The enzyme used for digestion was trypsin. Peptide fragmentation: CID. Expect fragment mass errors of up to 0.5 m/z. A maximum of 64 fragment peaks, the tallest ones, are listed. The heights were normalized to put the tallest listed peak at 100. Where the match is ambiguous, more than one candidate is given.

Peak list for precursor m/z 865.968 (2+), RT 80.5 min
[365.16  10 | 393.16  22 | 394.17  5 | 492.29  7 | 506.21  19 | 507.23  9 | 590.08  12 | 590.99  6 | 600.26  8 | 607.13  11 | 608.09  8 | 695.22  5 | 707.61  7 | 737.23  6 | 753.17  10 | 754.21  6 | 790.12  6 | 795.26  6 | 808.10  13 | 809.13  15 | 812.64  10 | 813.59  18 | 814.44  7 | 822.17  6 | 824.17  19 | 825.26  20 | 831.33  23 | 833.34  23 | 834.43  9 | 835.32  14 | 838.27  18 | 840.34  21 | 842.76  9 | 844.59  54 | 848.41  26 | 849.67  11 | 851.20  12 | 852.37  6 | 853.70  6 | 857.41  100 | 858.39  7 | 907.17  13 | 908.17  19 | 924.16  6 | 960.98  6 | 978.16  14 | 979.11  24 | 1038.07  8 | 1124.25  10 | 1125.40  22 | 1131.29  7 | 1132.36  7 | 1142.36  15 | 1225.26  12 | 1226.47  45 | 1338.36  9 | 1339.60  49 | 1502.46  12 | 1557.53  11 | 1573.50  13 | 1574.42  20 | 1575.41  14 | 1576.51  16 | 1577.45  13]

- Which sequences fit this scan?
  [TMT6plex]-YLTSNVAYGSTGIR (almost certain)

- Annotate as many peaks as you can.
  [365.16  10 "a1" | 393.16  22 "b1" | 394.17  5 "b1 isotope" | 492.29  7 "n/a" | 506.21  19 "b2" | 507.23  9 "b2 isotope" | 590.08  12 "y6" | 590.99  6 "y6 isotope" | 600.26  8 "n/a" | 607.13  11 "b3" | 608.09  8 "n/a" | 695.22  5 "n/a" | 707.61  7 "n/a" | 737.23  6 "n/a" | 753.17  10 "y7" | 754.21  6 "y7 isotope" | 790.12  6 "b5-H2O" | 795.26  6 "n/a" | 808.10  13 "b5" | 809.13  15 "n/a" | 812.64  10 "n/a" | 813.59  18 "n/a" | 814.44  7 "n/a" | 822.17  6 "n/a" | 824.17  19 "y8" | 825.26  20 "n/a" | 831.33  23 "n/a" | 833.34  23 "n/a" | 834.43  9 "n/a" | 835.32  14 "n/a" | 838.27  18 "n/a" | 840.34  21 "n/a" | 842.76  9 "n/a" | 844.59  54 "n/a" | 848.41  26 "n/a" | 849.67  11 "n/a" | 851.20  12 "n/a" | 852.37  6 "n/a" | 853.70  6 "n/a" | 857.41  100 "n/a" | 858.39  7 "n/a" | 907.17  13 "b6" | 908.17  19 "n/a" | 924.16  6 "n/a" | 960.98  6 "n/a" | 978.16  14 "b7" | 979.11  24 "n/a" | 1038.07  8 "n/a" | 1124.25  10 "y11" | 1125.40  22 "n/a" | 1131.29  7 "n/a" | 1132.36  7 "n/a" | 1142.36  15 "n/a" | 1225.26  12 "y12" | 1226.47  45 "n/a" | 1338.36  9 "y13" | 1339.60  49 "n/a" | 1502.46  12 "n/a" | 1557.53  11 "n/a" | 1573.50  13 "n/a" | 1574.42  20 "n/a" | 1575.41  14 "n/a" | 1576.51  16 "n/a" | 1577.45  13 "n/a"]

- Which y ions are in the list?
  y6, y7, y8, y11, y12 and y13.